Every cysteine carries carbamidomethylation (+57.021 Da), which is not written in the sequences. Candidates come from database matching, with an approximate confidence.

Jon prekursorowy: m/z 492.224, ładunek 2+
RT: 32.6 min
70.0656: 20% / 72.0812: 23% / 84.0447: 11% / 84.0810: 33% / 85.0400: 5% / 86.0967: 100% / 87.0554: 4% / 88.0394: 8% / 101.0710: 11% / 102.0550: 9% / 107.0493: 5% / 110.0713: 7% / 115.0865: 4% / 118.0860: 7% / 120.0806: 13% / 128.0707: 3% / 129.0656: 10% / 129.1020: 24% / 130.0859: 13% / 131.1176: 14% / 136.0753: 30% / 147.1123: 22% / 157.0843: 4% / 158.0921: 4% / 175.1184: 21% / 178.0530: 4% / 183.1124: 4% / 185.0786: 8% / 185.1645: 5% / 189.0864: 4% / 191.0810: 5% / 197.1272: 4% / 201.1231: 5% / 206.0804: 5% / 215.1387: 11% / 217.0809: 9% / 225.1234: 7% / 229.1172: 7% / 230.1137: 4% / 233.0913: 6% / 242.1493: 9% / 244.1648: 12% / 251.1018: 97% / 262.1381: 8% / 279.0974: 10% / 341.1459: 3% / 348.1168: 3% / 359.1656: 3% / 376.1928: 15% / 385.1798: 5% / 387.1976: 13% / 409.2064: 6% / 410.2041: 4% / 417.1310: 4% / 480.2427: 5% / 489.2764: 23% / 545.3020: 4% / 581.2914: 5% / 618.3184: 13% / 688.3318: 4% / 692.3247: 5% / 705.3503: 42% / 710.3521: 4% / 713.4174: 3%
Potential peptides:
#1 DYSELSNR (0.99)
PTMs: none; Elemental formula: C40H62N12O17; Calculated monoisotopic mass: 982.4356 Da; Share of listed intensity explained: 53%; Cleavages seen: 5 of 7; Protein match: SWI5-dependent HO expression protein 3 (SHE3, P38272); Position in protein: 115-122; Protein's organism: Saccharomyces cerevisiae; Measured neutral mass: 982.433 Da; Order not fixed by the main ion series: D1-Y2, S6-N7
Peak annotations: 175.12 is y1 +R | 376.19 is y3 +SN | 489.28 is y4 +L | 618.32 is y5 +E | 705.35 is y6 +S | 279.10 is b2 +DY | 158.09 is y1-17 | 359.17 is y3-17 | 348.12 is b3-18 | 88.04 is a1 | 251.10 is a2 | 183.11 is int(LS-18) | 189.09 is int(SE-28) | 201.12 is int(LS) | 217.08 is int(SE) | 84.04 is imm. E-18 | 86.10 is imm. L/I | 87.06 is imm. N | 102.06 is imm. E | 136.08 is imm. Y

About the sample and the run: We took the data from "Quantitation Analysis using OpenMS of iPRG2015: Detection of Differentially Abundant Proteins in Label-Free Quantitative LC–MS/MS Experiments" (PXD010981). Origin (species): Saccharomyces cerevisiae. Sample details: strain: S288c (ATCC 204508); material: tryptic digest of whole cells with spiked-in protein digests; spike-in mixture: sample 1. The protein sample was treated with trypsin for digestion. Spectra were recorded on Q Exactive using HCD fragmentation.